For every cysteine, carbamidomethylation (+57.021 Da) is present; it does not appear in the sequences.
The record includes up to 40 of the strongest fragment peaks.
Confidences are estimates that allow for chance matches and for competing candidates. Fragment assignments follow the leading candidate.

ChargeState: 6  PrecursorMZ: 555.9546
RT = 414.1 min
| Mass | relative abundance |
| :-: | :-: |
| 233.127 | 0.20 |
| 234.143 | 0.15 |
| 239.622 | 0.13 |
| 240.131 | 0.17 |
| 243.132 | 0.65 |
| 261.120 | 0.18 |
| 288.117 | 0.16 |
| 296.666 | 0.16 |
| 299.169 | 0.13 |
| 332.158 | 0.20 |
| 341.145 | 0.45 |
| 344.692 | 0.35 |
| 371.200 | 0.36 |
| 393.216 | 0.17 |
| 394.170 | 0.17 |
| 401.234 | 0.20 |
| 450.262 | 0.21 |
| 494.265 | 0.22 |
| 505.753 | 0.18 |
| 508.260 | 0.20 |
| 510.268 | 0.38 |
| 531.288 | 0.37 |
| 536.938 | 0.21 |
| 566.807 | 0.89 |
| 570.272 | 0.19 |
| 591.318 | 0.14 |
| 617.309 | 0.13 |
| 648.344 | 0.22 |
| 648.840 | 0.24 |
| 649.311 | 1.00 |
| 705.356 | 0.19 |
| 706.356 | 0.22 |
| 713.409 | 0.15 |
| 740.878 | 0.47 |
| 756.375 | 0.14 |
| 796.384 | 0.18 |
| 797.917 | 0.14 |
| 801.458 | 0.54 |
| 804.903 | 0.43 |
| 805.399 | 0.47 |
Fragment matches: 233.127 = int. PY-CO, 234.143 = y2, 243.132 = int. LE, 261.120 = int. PY, 288.117 = int. SAE, 299.169 = int. NAL, 332.158 = int. PYA, 344.692 = b6^2+, 371.200 = y3, 401.234 = b7^2+, 494.265 = b4, 505.753 = y8^2+, 508.260 = y4, 531.288 = b9^2+, 536.938 = y14^3+, 566.807 = b10^2+, 570.272 = y9^2+, 591.318 = b5, 617.309 = y11-CH4SO^2+, 648.344 = b11^2+, 648.840 = b11^2+ M+1, 649.311 = y11^2+, 705.356 = b12^2+, 740.878 = b13^2+, 756.375 = y13^2+, 796.384 = y14-NH3^2+, 801.458 = b7, 804.903 = y14^2+, 805.399 = y14^2+ M+1
Peptide: KHDLPPLPYAYNALEPTISAEIM[Oxidation]ELHHSK, 98%
Modified residues: oxidation on M23; Formula: C151H232N38O45S; Calculated monoisotopic mass: 3329.6754 Da; Precursor mass error: +2.5 ppm; Bond coverage: 17 of 28; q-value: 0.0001; Protein: Superoxide dismutase (TRIADDRAFT_21084, B3RPN1); Position in protein: 27-55; Precursor neutral mass: 3329.684 Da; Order not shown by the fragments: K1-L4, P8-Y9, L14-E15, T17-I18, S19-A20, I22-L25, S28-K29

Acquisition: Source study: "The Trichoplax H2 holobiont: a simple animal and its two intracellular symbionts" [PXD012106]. Taxonomy: Trichoplax sp. H2. Conditions of this sample: material: whole animals. Protease used: trypsin. Instrument and fragmentation method: Q Exactive, HCD.